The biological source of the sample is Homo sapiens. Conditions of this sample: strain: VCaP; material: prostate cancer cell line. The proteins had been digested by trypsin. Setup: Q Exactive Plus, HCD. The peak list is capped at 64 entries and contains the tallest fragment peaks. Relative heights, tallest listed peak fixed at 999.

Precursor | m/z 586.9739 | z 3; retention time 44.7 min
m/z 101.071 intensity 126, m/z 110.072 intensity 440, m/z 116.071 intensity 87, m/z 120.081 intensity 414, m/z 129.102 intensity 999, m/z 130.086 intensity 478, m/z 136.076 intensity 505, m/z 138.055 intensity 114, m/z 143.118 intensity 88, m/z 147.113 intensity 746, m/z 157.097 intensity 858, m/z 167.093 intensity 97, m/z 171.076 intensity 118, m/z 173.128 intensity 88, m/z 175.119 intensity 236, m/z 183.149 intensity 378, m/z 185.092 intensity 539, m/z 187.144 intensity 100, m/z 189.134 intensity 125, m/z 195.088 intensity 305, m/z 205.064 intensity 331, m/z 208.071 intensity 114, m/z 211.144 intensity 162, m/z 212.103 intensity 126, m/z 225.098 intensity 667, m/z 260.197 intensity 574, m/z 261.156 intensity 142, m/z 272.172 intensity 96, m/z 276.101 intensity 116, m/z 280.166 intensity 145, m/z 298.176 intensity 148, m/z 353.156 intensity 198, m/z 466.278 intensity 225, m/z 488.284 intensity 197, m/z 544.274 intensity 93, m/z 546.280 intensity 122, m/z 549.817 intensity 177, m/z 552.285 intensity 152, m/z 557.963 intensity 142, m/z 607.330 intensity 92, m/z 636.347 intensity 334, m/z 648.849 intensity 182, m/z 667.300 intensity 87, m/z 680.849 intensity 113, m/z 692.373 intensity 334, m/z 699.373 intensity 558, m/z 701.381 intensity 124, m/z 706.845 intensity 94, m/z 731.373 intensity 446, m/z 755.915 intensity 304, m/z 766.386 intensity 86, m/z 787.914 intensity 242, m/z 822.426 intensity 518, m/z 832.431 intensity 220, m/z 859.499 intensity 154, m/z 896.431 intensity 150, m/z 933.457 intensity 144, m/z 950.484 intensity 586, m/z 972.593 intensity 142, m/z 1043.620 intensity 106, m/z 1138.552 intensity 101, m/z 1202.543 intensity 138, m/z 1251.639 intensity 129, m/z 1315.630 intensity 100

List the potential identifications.
1) SPLTM(+15.99)DQIRPNTELK | 99%

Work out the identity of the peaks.
y1: 147.113
y2: 260.197
y6: 701.381
y9^2+: 549.817
y10^2+: 607.330
y11^2+: 680.849
y12^2+: 731.373
y13^2+: 787.914
y14^3+: 557.963
b2: 185.092
b3: 298.176
y1-H2O: 129.102
y1-NH3: 130.086
y11-CH4SO^2+: 648.849
y12-CH4SO^2+: 699.373
y13-CH4SO^2+: 755.915
b3-H2O: 280.166
b10-NH3: 1138.552
a2: 157.097
immonium Q: 101.071